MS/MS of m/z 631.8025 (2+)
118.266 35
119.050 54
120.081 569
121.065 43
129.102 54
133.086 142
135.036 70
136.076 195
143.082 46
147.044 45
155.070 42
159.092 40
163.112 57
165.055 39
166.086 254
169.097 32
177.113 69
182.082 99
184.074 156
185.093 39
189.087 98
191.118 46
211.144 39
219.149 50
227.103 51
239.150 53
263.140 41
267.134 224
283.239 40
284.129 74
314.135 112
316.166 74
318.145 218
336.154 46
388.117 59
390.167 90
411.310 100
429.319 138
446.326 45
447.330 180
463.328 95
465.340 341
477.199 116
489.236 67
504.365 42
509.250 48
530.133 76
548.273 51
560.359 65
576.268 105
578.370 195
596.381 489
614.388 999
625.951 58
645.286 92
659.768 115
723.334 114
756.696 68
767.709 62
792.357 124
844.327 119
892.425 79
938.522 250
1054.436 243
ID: SPEYVFSVSTF (prob. 0.99)
Modified residues: none; Molecular formula: C60H83N11O19; Source protein: Collagen alpha-3(VI) chain (COL6A3, P12111); Organism: Homo sapiens; Measured neutral mass: 1261.590 Da
Annotated peaks:
ion	m/z
y1	166.086
y2	267.134
b2	185.093
b3	314.135
b4	477.199
b5	576.268
b6	723.334
y3-H2O	336.154
b7-H2O	792.357
a5	548.273
internal PEY	390.167
internal PEYV	489.236
imm(F)	120.081
imm(Y)	136.076

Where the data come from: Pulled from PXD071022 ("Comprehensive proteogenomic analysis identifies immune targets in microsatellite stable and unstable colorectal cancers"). The sample was taken from Homo sapiens. The sample: material: primary tumor tissue (colon); clinical group: colorectal adenocarcinoma; extract: HLA class I peptides (W6/32 immunoprecipitation). The peptides were analyzed without enzymatic digestion. Instrument: Orbitrap Ascend.